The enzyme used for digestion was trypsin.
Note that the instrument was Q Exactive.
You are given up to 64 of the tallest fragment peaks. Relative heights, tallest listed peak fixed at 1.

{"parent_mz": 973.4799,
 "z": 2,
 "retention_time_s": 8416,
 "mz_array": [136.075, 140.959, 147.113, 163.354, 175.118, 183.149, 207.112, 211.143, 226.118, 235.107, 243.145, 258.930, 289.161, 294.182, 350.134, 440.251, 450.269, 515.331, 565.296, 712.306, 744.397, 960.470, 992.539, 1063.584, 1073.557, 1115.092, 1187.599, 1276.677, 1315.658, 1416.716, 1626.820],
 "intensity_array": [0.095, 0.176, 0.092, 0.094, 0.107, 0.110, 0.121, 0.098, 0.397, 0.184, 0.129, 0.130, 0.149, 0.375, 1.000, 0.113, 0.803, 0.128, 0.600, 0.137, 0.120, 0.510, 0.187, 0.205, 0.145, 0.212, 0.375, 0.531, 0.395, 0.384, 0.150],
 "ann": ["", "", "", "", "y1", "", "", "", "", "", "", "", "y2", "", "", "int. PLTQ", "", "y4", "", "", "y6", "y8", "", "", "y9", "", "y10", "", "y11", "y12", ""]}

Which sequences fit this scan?
  VAC[Methylthio]PLTQNLSENDLINR | confident, 99%